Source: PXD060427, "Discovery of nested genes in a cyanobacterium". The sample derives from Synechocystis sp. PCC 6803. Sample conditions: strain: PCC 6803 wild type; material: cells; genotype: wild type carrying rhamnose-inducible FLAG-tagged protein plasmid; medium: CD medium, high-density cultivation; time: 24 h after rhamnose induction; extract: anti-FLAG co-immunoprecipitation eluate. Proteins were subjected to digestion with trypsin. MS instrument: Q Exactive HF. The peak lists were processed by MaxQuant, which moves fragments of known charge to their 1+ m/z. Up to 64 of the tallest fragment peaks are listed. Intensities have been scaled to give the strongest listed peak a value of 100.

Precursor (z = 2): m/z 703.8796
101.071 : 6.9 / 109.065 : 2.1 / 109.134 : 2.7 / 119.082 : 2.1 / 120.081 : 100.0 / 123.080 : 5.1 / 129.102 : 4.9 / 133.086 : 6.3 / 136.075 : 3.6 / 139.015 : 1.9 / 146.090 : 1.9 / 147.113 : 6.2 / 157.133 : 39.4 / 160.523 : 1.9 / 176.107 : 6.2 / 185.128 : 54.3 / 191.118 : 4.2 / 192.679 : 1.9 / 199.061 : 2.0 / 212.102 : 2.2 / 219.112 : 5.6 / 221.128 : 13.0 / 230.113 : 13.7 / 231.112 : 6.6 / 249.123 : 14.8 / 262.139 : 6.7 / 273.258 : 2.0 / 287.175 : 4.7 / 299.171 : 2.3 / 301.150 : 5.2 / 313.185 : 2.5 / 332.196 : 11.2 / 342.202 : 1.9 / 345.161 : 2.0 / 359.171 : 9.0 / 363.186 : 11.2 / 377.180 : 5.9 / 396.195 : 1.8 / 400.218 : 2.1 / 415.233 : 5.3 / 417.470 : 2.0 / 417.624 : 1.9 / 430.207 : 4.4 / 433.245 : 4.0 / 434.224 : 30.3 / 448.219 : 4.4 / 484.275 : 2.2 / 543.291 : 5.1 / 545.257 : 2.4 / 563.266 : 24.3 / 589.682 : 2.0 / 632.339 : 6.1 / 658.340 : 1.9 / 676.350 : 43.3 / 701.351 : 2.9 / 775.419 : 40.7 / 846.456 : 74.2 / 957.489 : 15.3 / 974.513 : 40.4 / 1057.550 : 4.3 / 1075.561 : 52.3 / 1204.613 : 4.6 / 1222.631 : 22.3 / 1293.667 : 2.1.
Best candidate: LAFTQAVLEATDK
Probability: 0.99
Mods: none
Chemical formula: C63H103N15O21
Error: -0.5 ppm
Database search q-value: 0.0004
Source protein: Sll0529 protein (sll0529, Q55517)
Organism: Synechocystis sp.
Measured neutral mass: 1405.745 Da
Explained peaks:
- 101.071: imm. Q
- 120.081: imm. F
- 129.102: y(1)-H2O
- 147.113: y(1)
- 157.133: a(2)
- 185.128: b(2)
- 191.118: int. AF-CO
- 212.102: int. TQ-H2O
- 219.112: int. AF
- 221.128: int. FT-CO
- 230.113: int. TQ
- 231.112: int. FT-H2O
- 249.123: int. FT
- 262.139: y(2)
- 299.171: int. QAV
- 301.150: int. TQA
- 332.196: b(3)
- 342.202: int. VLE
- 359.171: int. FTQ-H2O
- 363.186: y(3)
- 377.180: int. FTQ
- 400.218: int. TQAV
- 415.233: b(4)-H2O
- 433.245: b(4)
- 434.224: y(4)
- 448.219: int. AFTQ
- 543.291: b(5)-H2O
- 545.257: y(5)-H2O
- 563.266: y(5)
- 632.339: b(6)
- 658.340: y(6)-H2O
- 676.350: y(6)
- 775.419: y(7)
- 846.456: y(8)
- 957.489: y(9)-NH3
- 974.513: y(9)
- 1057.550: y(10)-H2O
- 1075.561: y(10)
- 1204.613: y(11)-H2O
- 1222.631: y(11)
- 1293.667: y(12)